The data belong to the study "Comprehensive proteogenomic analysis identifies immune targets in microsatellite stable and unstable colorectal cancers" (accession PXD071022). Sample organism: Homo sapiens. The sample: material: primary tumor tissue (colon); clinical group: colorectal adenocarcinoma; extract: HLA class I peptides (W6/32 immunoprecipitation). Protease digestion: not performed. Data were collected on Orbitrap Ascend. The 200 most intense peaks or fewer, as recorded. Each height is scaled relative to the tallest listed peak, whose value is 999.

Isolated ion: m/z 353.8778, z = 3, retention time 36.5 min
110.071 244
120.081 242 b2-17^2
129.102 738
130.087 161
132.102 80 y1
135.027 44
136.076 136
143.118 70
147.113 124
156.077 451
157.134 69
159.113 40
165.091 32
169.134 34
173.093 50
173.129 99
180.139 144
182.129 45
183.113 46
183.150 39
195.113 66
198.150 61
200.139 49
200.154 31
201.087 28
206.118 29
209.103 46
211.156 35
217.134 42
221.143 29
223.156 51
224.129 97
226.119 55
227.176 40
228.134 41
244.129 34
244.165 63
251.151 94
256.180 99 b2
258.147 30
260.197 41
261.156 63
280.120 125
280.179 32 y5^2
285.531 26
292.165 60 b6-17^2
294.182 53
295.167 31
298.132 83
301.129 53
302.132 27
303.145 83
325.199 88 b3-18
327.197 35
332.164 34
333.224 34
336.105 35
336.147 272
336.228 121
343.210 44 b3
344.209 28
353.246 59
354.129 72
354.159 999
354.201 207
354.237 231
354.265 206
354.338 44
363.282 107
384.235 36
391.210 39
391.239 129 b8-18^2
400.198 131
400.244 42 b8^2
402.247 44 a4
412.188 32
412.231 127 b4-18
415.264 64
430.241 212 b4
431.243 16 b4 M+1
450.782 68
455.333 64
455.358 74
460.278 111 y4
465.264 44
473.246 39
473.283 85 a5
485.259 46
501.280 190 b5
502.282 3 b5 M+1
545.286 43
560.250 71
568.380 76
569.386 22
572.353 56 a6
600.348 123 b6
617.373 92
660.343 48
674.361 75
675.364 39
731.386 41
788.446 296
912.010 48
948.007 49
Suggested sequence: RVSSAVKAEL, probability 0.99
Modified residues: none | Chemical formula: C45H82N14O15 | Mass error: +3.0 ppm | Share of listed intensity explained: 18% | Source protein: Serine/threonine-protein phosphatase 2A 65 kDa regulatory subunit A alpha isoform (PPP2R1A, P30153) | Protein's organism: Homo sapiens | Stretches of unproven order: R1-V2, K7-A8